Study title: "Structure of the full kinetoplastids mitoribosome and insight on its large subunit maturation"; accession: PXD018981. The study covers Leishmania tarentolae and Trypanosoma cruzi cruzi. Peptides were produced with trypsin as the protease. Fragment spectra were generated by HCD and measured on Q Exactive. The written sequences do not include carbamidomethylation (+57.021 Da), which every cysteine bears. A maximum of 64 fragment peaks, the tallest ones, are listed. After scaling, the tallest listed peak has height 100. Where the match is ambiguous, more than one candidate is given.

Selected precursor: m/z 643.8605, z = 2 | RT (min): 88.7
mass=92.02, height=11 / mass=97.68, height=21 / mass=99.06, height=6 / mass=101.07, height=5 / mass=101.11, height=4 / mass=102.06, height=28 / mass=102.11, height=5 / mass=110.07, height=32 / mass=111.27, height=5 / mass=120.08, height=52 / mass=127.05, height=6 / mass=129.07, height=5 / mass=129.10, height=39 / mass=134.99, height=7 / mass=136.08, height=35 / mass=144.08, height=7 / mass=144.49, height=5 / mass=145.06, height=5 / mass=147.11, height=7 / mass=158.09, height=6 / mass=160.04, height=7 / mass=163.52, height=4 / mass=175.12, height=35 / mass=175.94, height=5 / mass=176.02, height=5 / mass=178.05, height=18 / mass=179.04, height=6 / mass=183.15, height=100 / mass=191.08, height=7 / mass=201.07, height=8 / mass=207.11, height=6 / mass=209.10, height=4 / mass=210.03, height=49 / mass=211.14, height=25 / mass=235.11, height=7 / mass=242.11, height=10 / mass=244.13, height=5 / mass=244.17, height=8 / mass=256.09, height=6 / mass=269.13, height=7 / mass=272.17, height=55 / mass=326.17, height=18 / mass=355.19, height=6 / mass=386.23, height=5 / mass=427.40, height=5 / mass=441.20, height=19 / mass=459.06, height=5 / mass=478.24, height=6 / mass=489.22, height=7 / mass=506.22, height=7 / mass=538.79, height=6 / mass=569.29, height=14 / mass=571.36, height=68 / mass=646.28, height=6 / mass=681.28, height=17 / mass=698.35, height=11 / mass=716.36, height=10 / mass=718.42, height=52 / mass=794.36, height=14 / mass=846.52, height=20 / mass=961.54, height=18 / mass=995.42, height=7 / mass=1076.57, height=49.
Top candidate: PIDDKFPVSIR
Match probability: 0.99
Monoisotopic mass: 1285.7030 Da
Precursor mass error: +2.6 ppm
Matched intensity: 50%
Backbone bonds with an ion: 6 of 10
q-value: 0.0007
Organism: Leishmania tarentolae
Order taken from the database: P1-I2, P7-I10
Annotated peaks: K immonium 101.11 | F immonium 120.08 | y(1)-17 158.09 | y(1) 175.12 | a(2) 183.15 | b(2) 211.14 | int DK 244.13 | b(3) 326.17 | b(4) 441.20 | int DDKF 506.22 | y(9)(2+) 538.79 | b(5) 569.29 | y(5) 571.36 | b(6)-18 698.35 | b(6) 716.36 | y(6) 718.42 | y(7) 846.52 | y(8) 961.54 | y(9) 1076.57